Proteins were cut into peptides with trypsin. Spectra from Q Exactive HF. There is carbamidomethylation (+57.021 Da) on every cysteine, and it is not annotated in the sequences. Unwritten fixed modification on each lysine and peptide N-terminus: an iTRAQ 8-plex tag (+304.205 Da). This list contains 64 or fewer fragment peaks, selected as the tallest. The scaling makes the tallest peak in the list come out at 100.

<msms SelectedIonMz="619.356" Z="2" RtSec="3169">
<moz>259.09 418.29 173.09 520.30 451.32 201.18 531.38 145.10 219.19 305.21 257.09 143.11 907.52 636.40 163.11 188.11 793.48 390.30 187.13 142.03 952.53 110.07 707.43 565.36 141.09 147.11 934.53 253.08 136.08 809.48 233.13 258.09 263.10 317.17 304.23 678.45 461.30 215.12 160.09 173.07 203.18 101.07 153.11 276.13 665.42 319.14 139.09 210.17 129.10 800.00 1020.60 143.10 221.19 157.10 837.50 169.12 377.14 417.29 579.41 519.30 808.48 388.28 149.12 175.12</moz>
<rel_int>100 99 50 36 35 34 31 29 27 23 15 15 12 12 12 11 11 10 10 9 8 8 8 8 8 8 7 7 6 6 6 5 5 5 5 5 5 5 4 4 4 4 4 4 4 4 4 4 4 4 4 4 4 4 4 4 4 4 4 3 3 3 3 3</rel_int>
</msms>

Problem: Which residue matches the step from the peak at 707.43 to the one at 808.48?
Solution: The gap is 101.05, which matches threonine (T), residue mass 101.05.

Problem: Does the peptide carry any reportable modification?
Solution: Negative.

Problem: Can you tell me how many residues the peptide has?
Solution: Number of residues: 10.

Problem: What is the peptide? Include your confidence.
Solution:
1) IFAATSGIGP: confident

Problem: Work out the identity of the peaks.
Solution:
- 173.09: y2
- 305.21: intact tag
- 390.30: a1
- 418.29: b1
- 565.36: b2
- 636.40: b3
- 707.43: b4
- 808.48: b5
- 934.53: b7-H2O
- 952.53: b7